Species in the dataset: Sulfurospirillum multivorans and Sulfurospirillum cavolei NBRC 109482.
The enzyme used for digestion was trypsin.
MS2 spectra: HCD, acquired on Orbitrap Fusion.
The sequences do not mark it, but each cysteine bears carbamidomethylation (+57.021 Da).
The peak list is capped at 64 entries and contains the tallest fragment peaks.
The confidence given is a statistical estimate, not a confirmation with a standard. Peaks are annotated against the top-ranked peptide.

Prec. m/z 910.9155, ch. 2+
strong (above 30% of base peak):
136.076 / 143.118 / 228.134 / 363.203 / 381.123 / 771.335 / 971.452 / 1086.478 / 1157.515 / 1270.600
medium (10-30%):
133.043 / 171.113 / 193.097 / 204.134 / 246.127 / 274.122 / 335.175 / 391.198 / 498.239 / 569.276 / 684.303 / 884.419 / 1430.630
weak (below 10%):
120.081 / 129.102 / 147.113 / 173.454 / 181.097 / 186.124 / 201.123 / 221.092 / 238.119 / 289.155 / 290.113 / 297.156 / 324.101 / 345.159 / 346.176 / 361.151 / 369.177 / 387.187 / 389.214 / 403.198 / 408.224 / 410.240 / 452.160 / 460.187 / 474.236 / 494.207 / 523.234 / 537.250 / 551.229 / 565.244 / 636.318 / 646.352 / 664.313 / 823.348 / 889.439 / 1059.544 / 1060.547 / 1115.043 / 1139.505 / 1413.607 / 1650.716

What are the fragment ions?
* 147.113 = y(1) +K
* 204.134 = y(2) +G
* 335.175 = y(3) +M
* 498.239 = y(4) +Y
* 569.276 = y(5) +A
* 684.303 = y(6) +D
* 771.335 = y(7) +S
* 884.419 = y(8) +L
* 971.452 = y(9) +S
* 1086.478 = y(10) +D
* 1157.515 = y(11) +A
* 1270.600 = y(12) +I
* 1430.630 = y(13) +C
* 1650.716 = y(15) +GY
* 171.113 = b(2) +AV
* 228.134 = b(3) +G
* 391.198 = b(4) +Y
* 551.229 = b(5) +C
* 664.313 = b(6) +I
* 129.102 = y(1)-H2O
* 186.124 = y(2)-H2O
* 1139.505 = y(11)-H2O
* 1413.607 = y(13)-NH3
* 143.118 = a(2)
* 363.203 = a(4)
* 523.234 = a(5)
* 636.318 = a(6)
* 193.097 = int GY-CO
* 221.092 = int GY
* 246.127 = int CI-CO
* 274.122 = int CI
* 324.101 = int YC
* 345.159 = int CIA
* 381.123 = int GYC
* 387.187 = int IADS
* 460.187 = int CIAD
* 494.207 = int GYCI
* 133.043 = imm(C(cam))
* 136.076 = imm(Y)

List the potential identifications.
AVGYCIADSLSDAYMGK, very high, 99%
Another precursor seems to contribute: ISLGEPETKECLFYGLGADGTVGANK (3+, m/z 909.45): b(2) 201.123, y(4) 389.214, y(7) 646.352, y(10) 889.439, y(12) 1059.544